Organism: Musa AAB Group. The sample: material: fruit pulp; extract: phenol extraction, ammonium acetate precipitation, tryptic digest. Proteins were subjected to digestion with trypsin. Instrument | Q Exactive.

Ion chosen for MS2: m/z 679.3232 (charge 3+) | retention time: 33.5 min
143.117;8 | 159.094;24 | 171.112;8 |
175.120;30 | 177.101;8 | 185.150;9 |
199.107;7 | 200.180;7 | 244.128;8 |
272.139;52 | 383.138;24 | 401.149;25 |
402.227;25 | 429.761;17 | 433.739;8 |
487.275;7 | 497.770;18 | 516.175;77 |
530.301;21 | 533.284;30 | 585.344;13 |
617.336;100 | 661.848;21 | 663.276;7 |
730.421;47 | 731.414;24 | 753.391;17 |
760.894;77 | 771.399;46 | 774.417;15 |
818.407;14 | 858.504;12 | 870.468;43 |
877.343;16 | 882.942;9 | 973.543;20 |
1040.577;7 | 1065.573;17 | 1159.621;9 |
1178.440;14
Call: C[+39.9949]KEDPTYWDKISQGGLR
Certainty: 75%
Lower-ranked matches: something unlisted (25%)
Fragment annotation: 143.117 internal-GL-CO, 159.094 imm W, 171.112 internal-GL, 175.120 y1, 199.107 internal-PT, 244.128 internal-DK, 383.138 b3-H2O, 401.149 b3, 429.761 y8^2, 487.275 y9^2, 516.175 b4, 530.301 y5, 617.336 y6, 661.848 y11^2, 663.276 internal-PTYWD, 730.421 y7, 760.894 y13^2, 818.407 y14^2, 858.504 y8, 877.343 b7, 882.942 y15^2, 973.543 y9, 1159.621 y10, 1178.440 b9